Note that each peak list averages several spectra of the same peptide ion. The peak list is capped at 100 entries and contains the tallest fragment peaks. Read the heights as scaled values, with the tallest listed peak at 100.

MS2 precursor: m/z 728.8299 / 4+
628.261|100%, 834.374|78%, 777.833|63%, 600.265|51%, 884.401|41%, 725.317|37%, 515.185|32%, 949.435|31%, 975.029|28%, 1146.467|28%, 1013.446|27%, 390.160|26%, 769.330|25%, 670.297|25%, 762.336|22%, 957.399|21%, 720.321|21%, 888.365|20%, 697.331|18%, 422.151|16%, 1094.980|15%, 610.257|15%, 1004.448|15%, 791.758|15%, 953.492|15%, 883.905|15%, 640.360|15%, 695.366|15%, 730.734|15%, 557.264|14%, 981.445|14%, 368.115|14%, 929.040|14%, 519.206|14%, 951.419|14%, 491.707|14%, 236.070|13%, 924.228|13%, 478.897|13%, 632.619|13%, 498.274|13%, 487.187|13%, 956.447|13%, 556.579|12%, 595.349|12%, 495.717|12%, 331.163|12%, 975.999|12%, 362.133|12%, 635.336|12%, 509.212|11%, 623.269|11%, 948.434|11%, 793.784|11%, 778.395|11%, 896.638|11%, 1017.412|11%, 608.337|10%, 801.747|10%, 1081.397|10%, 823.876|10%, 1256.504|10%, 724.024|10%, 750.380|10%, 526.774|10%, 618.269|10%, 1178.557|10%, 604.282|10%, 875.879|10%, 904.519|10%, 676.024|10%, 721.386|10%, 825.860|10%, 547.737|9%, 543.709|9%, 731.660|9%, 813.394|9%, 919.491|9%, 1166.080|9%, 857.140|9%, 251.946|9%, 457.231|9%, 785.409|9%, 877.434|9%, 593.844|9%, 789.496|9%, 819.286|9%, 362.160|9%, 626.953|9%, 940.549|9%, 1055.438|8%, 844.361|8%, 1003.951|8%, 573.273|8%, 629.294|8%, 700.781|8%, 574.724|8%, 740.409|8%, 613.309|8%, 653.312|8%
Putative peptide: DHDFIPYEEVLDTMLHELC[+57.0215]HNER
Chance of being right: 99%
Modified residues: carbamidomethylation on C19 | Chemical formula: C126H186N34O42S2 | Bond coverage: 13 of 22 | Order not fixed by the main ion series: D1-D3, T13-M14, E17-R23
Peak identities:
957.399,y7
547.737,y8(2+)
604.282,y9(2+)
720.321,y11(2+)
777.833,y12(2+)
834.374,y13(2+)
556.579,y13(3+)
883.905,y14(2+)
948.434,y15(2+)
632.619,y15(3+)
762.336,y18(3+)
368.115,b3
515.185,b4
628.261,b5
725.317,b6
888.365,b7
1017.412,b8
509.212,b8(2+)
1146.467,b9
623.269,b10(2+)
769.330,y12-NH3(2+)
825.860,y13-NH3(2+)
1003.951,y16-H2O(2+)
1004.448,y16-NH3(2+)
610.257,b5-H2O
844.361,b14-H2O(2+)
487.187,a4
600.265,a5
697.331,a6
390.160,int(PYE)
422.151,int(YEE)
519.206,int(PYEE)
618.269,int(PYEEV)

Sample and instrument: The sample was taken from Zea mays. Fragmentation = CID.